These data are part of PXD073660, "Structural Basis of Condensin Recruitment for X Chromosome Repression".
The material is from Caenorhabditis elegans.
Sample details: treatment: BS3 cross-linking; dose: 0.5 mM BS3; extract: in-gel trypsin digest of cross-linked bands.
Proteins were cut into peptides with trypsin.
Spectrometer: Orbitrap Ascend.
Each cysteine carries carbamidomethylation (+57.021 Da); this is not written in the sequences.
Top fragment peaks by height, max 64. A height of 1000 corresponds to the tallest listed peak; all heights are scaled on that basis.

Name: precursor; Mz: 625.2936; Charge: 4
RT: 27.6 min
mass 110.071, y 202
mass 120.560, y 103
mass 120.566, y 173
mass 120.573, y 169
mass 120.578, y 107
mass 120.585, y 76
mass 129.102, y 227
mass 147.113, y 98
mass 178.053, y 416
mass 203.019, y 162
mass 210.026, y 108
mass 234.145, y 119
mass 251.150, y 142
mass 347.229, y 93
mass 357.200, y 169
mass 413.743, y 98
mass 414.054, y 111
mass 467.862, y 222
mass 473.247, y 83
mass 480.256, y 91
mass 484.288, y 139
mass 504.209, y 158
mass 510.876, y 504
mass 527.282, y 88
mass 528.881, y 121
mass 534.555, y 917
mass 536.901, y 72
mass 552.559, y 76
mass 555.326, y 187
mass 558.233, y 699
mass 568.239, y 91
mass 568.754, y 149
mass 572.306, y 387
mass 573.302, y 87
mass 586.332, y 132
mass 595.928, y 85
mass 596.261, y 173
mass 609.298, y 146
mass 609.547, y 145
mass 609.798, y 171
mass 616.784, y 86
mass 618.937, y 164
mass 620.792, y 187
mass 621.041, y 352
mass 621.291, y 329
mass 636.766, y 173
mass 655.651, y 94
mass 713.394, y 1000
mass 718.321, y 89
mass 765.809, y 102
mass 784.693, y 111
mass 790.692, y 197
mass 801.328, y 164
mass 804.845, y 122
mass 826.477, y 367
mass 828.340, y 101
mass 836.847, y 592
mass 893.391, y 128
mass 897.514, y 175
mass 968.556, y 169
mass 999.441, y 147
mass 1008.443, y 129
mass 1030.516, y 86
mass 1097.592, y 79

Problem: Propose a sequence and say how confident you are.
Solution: KM[Oxidation]EESRDDQHEEAALSAAHLSK
Probability: 99%

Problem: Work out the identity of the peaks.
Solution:
110.071  H immonium
129.102  y1-H2O
147.113  y1
234.145  y2
251.150  internal-HL
347.229  y3
357.200  y7^2
413.743  y8^2
467.862  b11^3
484.288  y4
504.209  b8^2
510.876  b12^3
534.555  b13^3
555.326  y5
558.233  b14^3
568.239  b9^2
595.928  b15^3
596.261  b15^3 M+1
609.298  precursor-CH4SO^4
609.547  precursor-CH4SO^4 M+1
609.798  precursor-CH4SO^4 M+2
620.792  precursor-H2O^4
621.041  precursor-NH3^4
621.291  precursor-NH3^4 M+1
636.766  b10^2
655.651  y18^3
713.394  y7
765.809  b12^2
784.693  b21^3
790.692  y21^3
801.328  b13^2
826.477  y8
828.340  b14-NH3^2
836.847  b14^2
893.391  b15^2
897.514  y9
968.556  y10
1097.592  y11

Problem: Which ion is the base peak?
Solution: That peak, m/z 713.394, is y7: the last 7 residues (SAAHLSK), charge 1+.